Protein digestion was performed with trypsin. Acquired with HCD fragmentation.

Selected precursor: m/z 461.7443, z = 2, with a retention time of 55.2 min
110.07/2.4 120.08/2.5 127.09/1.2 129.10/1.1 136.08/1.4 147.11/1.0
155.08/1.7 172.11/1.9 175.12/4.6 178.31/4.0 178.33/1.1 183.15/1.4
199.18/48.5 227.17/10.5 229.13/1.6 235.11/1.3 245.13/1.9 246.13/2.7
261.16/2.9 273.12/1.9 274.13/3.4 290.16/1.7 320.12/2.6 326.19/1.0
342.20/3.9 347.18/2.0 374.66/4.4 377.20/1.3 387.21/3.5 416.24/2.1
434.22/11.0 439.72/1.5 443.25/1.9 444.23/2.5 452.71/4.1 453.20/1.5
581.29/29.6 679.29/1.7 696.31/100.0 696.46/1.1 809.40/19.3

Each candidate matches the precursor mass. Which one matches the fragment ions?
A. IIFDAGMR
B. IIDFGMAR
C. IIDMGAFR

Which one? B, IIDFGMAR. Matched b and y ion counts: 5 for A, 8 for B and 6 for C.

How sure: near certain
Peaks accounted for: 696.31 -> y6, 199.18 -> a2, 581.29 -> y5, 809.40 -> y7, 434.22 -> y4, 227.17 -> b2, 175.12 -> y1, 342.20 -> b3, 320.12 -> int(DFG), 120.08 -> immonium F, 679.29 -> y6-NH3, 229.13 -> y2-NH3, 377.20 -> y3